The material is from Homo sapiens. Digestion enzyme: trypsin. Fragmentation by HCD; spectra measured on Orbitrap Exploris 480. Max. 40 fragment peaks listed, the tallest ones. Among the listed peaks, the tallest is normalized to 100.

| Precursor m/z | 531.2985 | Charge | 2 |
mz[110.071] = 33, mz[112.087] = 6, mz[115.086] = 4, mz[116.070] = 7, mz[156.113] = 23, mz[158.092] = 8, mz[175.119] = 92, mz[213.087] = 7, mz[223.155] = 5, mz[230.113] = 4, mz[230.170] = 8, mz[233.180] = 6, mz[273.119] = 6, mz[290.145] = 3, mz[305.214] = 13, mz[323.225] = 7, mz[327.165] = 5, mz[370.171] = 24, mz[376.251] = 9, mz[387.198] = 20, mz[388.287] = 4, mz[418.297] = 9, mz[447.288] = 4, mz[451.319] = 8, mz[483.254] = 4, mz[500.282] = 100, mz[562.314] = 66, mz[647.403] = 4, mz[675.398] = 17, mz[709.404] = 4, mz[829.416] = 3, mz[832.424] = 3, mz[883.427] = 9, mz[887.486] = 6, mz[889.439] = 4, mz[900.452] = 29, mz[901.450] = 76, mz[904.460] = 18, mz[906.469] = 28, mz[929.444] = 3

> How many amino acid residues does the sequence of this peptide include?
It has 7 residues.

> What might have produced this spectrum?
[TMTpro]-AADLPDR
Confidence: 0.99

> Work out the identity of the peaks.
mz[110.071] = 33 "?", mz[112.087] = 6 "imm R-17", mz[115.086] = 4 "?", mz[116.070] = 7 "?", mz[156.113] = 23 "?", mz[158.092] = 8 "y(1)-17", mz[175.119] = 92 "y(1)", mz[213.087] = 7 "int. PD", mz[223.155] = 5 "?", mz[230.113] = 4 "?", mz[230.170] = 8 "?", mz[233.180] = 6 "?", mz[273.119] = 6 "y(2)-17", mz[290.145] = 3 "y(2)", mz[305.214] = 13 "cleaved tag", mz[323.225] = 7 "?", mz[327.165] = 5 "?", mz[370.171] = 24 "y(3)-17", mz[376.251] = 9 "b(1)", mz[387.198] = 20 "y(3)", mz[388.287] = 4 "?", mz[418.297] = 9 "?", mz[447.288] = 4 "b(2)", mz[451.319] = 8 "?", mz[483.254] = 4 "y(4)-17", mz[500.282] = 100 "y(4)", mz[562.314] = 66 "b(3)", mz[647.403] = 4 "a(4)", mz[675.398] = 17 "b(4)", mz[709.404] = 4 "?", mz[829.416] = 3 "?", mz[832.424] = 3 "?", mz[883.427] = 9 "?", mz[887.486] = 6 "?", mz[889.439] = 4 "?", mz[900.452] = 29 "?", mz[901.450] = 76 "?", mz[904.460] = 18 "?", mz[906.469] = 28 "?", mz[929.444] = 3 "?"

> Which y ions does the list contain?
y1, y2, y3 and y4.

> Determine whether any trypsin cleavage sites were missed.
Missed sites: 0.

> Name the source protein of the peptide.
Sodium- and chloride-dependent GABA transporter 1 (SLC6A1, P30531), residues 38 to 44.

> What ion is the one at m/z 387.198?
Assignment for m/z 387.198: y(3), i.e. the last 3 residues (PDR), charge 1+.